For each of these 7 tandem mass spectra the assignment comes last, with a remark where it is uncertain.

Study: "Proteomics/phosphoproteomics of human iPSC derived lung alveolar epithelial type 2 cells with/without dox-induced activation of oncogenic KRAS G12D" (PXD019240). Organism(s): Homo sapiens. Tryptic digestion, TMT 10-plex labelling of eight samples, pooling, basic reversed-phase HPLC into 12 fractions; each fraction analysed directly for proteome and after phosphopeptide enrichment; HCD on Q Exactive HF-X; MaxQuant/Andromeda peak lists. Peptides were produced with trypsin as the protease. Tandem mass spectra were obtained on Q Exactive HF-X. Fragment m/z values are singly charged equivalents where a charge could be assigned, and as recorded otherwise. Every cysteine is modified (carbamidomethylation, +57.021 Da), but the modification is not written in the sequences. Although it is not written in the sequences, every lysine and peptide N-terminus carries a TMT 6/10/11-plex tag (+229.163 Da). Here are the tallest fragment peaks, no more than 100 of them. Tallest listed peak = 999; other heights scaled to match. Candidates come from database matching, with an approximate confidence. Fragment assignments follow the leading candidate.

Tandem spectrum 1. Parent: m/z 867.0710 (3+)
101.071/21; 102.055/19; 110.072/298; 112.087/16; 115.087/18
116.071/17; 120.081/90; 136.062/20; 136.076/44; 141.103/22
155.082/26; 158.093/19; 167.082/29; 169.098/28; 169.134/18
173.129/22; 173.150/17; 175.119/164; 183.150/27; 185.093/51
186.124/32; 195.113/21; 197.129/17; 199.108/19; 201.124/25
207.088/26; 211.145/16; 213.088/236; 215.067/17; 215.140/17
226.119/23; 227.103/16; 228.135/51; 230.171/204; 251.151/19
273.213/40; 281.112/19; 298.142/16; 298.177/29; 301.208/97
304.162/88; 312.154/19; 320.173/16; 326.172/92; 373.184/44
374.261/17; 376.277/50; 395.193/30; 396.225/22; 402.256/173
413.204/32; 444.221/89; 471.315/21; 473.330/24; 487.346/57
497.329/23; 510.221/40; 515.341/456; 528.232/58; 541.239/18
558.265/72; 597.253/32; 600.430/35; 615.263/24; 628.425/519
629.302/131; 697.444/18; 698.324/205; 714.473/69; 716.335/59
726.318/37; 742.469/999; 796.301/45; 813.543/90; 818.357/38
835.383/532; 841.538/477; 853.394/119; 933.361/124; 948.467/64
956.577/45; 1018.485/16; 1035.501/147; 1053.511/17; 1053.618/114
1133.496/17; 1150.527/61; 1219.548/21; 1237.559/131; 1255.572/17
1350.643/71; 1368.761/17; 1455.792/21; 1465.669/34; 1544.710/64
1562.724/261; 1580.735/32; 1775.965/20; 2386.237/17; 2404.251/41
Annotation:
102.055 → E immonium
110.072 → H immonium
112.087 → R-NH3 immonium
158.093 → y1-NH3
169.134 → internal VP-CO
173.129 → internal LS-CO
175.119 → y1
185.093 → internal PD-CO
197.129 → internal VP
201.124 → internal LS
213.088 → internal PD
215.140 → internal TL
228.135 → internal LN
230.171 → tag ion
251.151 → internal IH
273.213 → a1
301.208 → b1
304.162 → y2
312.154 → internal VPD
326.172 → internal PDL
373.184 → y3-H3PO4
374.261 → a2
402.256 → b2
413.204 → internal PDLS
444.221 → y4-H3PO4
487.346 → a3
497.329 → b3-H2O
515.341 → b3
528.232 → internal PDLSD
558.265 → y5-H3PO4
600.430 → a4
628.425 → b4
629.302 → y6-H3PO4
714.473 → a5
716.335 → y7-H3PO4
742.469 → b5
796.301 → y7-H2O
813.543 → a6
841.538 → b6
853.394 → y8-H3PO4
933.361 → y8-H2O
1053.618 → b8
1368.761 → b11
First choice: ATLLNVPDLSDS(+79.97)IHSANAS(+79.97)ER
How sure: 55%
Other possibilities: ATLLNVPDLSDSIHS(+79.97)ANAS(+79.97)ER - 25%; ATLLNVPDLS(+79.97)DSIHSANAS(+79.97)ER - 20%
These differ only in where the modification sits.

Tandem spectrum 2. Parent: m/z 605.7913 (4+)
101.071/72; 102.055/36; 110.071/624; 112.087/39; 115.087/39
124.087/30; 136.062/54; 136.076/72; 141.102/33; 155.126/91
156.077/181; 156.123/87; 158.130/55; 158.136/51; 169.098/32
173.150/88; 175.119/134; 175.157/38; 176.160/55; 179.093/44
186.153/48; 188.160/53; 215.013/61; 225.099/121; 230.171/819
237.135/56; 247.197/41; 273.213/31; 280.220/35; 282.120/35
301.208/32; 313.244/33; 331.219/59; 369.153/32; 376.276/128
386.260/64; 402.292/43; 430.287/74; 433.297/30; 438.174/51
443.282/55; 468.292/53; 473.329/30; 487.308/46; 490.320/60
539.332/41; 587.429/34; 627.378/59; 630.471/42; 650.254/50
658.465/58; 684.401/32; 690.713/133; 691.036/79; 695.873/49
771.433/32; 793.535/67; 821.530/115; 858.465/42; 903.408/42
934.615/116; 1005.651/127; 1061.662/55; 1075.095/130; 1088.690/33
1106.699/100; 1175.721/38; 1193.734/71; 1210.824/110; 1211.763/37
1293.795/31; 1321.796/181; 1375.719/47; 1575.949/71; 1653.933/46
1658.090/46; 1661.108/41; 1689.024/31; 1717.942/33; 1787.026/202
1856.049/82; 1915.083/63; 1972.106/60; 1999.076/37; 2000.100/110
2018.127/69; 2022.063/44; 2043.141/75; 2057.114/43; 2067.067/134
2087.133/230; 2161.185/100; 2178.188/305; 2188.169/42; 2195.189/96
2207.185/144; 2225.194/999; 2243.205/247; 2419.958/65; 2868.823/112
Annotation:
101.071 → Q immonium
110.071 → H immonium
112.087 → R-NH3 immonium
136.076 → Y immonium
156.077 → y1
225.099 → y2-H3PO4
230.171 → tag ion
273.213 → a1
282.120 → y3-H3PO4
301.208 → b1
369.153 → y4-H3PO4
630.471 → a2
658.465 → b2
793.535 → a3
821.530 → b3
934.615 → b4
1005.651 → b5
1088.690 → b6-H2O
1106.699 → b6
1175.721 → b7-H2O
1193.734 → b7
1293.795 → a8
1321.796 → b8
1787.026 → b12
1856.049 → b13-H3PO4
2000.100 → b15-H3PO4
First choice: AKYLATSQPRPDS(+79.97)SGS(+79.97)H
How sure: 85%
Other possibilities: AKYLATSQPRPDS(+79.97)S(+79.97)GSH - 10%
These differ only in where the modification sits.
Monoisotopic mass: 2419.1340 Da
Bonds covered: 10 of 16

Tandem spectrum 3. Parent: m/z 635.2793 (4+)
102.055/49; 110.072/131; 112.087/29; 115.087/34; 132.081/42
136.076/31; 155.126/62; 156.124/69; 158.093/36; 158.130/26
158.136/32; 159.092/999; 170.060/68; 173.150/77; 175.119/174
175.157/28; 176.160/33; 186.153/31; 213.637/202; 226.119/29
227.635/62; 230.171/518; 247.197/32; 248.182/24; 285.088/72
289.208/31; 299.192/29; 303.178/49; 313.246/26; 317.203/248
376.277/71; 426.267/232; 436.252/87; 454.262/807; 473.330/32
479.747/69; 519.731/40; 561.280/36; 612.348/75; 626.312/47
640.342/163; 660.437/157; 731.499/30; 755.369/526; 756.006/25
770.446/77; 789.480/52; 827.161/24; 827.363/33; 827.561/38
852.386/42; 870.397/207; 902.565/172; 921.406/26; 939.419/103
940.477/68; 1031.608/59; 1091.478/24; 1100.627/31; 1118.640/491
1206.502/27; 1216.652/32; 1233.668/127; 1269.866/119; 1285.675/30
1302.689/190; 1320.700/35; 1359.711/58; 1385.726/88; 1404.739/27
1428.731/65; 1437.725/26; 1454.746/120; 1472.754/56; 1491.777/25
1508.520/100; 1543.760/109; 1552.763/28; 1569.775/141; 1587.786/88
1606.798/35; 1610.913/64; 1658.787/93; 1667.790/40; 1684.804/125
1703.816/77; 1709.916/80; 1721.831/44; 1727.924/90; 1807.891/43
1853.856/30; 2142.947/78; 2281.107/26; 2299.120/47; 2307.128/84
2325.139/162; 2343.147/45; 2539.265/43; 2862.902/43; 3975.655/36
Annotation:
102.055 → E immonium
110.072 → H immonium
112.087 → R-NH3 immonium
158.093 → y1-NH3
159.092 → W immonium
175.119 → y1
227.635 → b2²⁺
230.171 → tag ion
289.208 → a1
303.178 → y3
317.203 → b1
426.267 → a2
436.252 → b2-H2O
454.262 → b2
612.348 → a3
640.342 → b3
660.437 → y4
755.369 → b4
789.480 → y5
852.386 → b5-H2O
870.397 → b5
902.565 → y6
939.419 → b6-H3PO4
1031.608 → y7
1100.627 → y8-H2O
1118.640 → y8
1216.652 → y9-NH3
1233.668 → y9
1302.689 → y10-H2O
1320.700 → y10
First choice: SHWDDS(+79.97)T(+79.97)SDSELEKGAR
How sure: 50%
Other possibilities: SHWDDS(+79.97)TS(+79.97)DSELEKGAR - 40%; SHWDDST(+79.97)S(+79.97)DSELEKGAR - 10%
These differ only in where the modification sits.

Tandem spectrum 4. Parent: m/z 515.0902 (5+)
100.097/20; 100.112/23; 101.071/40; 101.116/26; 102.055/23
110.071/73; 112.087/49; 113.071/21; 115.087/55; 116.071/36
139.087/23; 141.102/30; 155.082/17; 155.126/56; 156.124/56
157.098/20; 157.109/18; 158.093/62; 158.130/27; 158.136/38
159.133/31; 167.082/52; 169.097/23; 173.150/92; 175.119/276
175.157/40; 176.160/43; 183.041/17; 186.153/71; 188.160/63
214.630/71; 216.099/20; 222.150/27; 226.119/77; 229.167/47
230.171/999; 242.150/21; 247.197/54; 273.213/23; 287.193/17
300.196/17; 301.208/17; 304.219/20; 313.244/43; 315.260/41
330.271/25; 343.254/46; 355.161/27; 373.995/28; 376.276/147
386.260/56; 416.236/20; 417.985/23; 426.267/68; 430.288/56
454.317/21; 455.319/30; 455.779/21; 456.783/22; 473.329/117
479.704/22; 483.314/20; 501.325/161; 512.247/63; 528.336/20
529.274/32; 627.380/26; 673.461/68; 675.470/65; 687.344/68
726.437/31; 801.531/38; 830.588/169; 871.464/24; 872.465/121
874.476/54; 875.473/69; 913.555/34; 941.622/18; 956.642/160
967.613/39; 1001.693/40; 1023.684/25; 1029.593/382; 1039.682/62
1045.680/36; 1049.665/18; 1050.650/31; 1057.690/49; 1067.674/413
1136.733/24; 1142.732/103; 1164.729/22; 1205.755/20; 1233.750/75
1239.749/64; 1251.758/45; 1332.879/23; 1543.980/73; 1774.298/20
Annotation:
101.071 → Q immonium
112.087 → R-NH3 immonium
222.150 → b2²⁺
230.171 → tag ion
287.193 → b1
376.276 → y1
426.267 → b2-NH3
627.380 → b4
830.588 → y3
941.622 → y4-NH3
967.613 → b5-NH3
1045.680 → y5
1067.674 → b6-H3PO4
1142.732 → y6
1164.729 → b7-H3PO4
First choice: GRPSKT(+79.97)PS(+79.97)PSQPKK
How sure: 95%
Monoisotopic mass: 2570.4158 Da
Bonds covered: 7 of 13

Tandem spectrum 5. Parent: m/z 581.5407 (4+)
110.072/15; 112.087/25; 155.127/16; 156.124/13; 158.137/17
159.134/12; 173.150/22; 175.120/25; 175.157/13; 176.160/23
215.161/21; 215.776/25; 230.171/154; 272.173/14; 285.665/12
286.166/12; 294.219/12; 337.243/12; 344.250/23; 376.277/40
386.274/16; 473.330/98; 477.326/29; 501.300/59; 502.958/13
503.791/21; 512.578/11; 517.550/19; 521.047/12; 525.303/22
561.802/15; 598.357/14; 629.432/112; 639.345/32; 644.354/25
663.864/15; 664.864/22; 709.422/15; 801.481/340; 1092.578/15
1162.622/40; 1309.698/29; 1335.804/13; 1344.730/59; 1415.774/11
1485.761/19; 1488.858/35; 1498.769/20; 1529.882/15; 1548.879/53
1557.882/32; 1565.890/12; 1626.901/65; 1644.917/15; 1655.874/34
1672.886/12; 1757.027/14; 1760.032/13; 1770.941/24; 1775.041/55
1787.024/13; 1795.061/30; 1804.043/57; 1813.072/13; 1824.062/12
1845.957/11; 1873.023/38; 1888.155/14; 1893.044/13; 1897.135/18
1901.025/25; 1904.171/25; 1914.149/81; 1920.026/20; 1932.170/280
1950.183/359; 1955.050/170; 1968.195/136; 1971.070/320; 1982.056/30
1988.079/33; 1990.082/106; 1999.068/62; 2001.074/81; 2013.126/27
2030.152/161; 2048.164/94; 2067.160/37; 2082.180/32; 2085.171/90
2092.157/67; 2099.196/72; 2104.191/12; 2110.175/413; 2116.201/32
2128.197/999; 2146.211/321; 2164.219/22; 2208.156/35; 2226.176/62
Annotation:
112.087 → R-NH3 immonium
230.171 → tag ion
285.665 → b3-H3PO4²⁺
376.277 → y1
386.274 → b1
473.330 → y2
501.300 → b2
629.432 → y3
801.481 → y5
1488.858 → y10
1557.882 → y11-H3PO4
First choice: RDS(+79.97)S(+79.97)GGTKDGDRPK
How sure: 65%
Other possibilities: RDS(+79.97)SGGT(+79.97)KDGDRPK - 20%
These differ only in where the modification sits.

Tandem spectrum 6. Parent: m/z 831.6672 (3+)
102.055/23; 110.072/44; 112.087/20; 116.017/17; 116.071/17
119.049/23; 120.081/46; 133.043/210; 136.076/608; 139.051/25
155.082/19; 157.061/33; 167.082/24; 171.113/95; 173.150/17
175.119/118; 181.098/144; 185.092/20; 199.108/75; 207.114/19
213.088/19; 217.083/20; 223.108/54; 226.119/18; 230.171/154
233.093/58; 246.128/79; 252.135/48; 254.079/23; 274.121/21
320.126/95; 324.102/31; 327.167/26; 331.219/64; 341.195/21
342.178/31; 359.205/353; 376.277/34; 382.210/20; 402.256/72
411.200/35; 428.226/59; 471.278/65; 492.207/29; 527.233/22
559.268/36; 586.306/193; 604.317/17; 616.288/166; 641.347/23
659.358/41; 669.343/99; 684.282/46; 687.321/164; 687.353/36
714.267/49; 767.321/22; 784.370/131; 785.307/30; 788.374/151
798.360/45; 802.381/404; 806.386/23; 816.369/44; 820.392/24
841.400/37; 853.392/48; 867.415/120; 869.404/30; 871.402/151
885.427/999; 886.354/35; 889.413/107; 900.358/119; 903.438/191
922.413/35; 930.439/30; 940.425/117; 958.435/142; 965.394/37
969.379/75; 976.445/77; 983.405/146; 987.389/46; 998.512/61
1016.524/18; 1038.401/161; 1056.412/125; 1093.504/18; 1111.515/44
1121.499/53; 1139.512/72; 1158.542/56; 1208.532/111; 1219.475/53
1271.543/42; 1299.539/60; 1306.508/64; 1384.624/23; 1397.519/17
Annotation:
112.087 → R-NH3 immonium
133.043 → C(cam) immonium
136.076 → Y immonium
167.082 → internal PS-H2O
171.113 → internal PT-CO
175.119 → y1
181.098 → internal PT-H2O
185.092 → internal PS
199.108 → internal PT
217.083 → internal DT
230.171 → tag ion
246.128 → internal CI-CO
274.121 → internal CI
324.102 → internal YC
327.167 → internal PTAG
331.219 → b1
341.195 → y3-H2O
342.178 → y3-NH3
359.205 → y3
402.256 → b2
428.226 → y4-H3PO4
471.278 → b3-H3PO4
492.207 → y9²⁺
559.268 → y5-H3PO4
586.306 → b4-H3PO4
616.288 → y6-H3PO4
684.282 → b4
687.321 → y7-H3PO4
687.353 → b5-H3PO4
714.267 → y6
767.321 → b5-H2O
785.307 → y7
788.374 → y8-H3PO4
802.381 → b6-H3PO4
885.427 → y9-H3PO4
886.354 → y8
889.413 → b7-H3PO4
900.358 → b6
965.394 → y9-H2O
969.379 → b7-H2O
976.445 → b8-H3PO4
983.405 → y9
987.389 → b7
998.512 → y10-H3PO4
1056.412 → b8-H2O
1139.512 → b9-H3PO4
1158.542 → y11-H3PO4
1219.475 → b9-H2O
1299.539 → b10-H3PO4
1397.519 → b10
First choice: TAS(+79.97)DTDSSYCIPTAGMS(+79.97)PSR
How sure: 95%
Monoisotopic mass: 2491.9841 Da
Bonds covered: 12 of 19

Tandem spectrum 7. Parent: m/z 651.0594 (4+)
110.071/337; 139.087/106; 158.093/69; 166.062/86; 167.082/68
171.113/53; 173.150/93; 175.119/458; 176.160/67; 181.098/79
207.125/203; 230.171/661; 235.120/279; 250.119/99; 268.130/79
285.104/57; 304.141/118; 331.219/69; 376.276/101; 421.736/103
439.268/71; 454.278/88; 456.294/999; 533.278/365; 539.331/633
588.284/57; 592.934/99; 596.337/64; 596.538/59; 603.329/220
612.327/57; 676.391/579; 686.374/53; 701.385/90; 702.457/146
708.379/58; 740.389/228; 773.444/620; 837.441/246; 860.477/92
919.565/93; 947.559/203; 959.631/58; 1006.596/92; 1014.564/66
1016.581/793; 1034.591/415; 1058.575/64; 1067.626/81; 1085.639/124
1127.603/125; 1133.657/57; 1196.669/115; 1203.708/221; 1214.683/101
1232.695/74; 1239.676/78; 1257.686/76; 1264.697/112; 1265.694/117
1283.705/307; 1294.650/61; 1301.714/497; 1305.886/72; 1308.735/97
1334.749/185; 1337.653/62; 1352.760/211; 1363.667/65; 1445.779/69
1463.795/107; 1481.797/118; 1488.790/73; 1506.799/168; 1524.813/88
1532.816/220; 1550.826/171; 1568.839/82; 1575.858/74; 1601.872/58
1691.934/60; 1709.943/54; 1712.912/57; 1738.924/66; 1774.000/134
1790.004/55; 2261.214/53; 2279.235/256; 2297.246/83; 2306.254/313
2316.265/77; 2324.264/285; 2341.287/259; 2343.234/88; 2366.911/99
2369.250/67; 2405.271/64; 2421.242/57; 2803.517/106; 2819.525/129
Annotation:
110.071 → H immonium
158.093 → y1-NH3
175.119 → y1
230.171 → tag ion
331.219 → b1
439.268 → y4-NH3
456.294 → y4
533.278 → b3
539.331 → y5-CH4SO
603.329 → y5
676.391 → y6-CH4SO
740.389 → y6
773.444 → y7-CH4SO
837.441 → y7
919.565 → a5
947.559 → b5
1006.596 → a6
1016.581 → b6-H2O
1034.591 → b6
1214.683 → b8-H2O
1232.695 → b8
1301.714 → b9-H3PO4
First choice: TSDGKSPTS(+79.97)PTS(+79.97)PHM(+15.99)PALR
How sure: 65%
Other possibilities: TSDGKSPTSPT(+79.97)S(+79.97)PHM(+15.99)PALR - 20%; TSDGKSPTS(+79.97)PT(+79.97)SPHM(+15.99)PALR - 10%
These differ only in where the modification sits.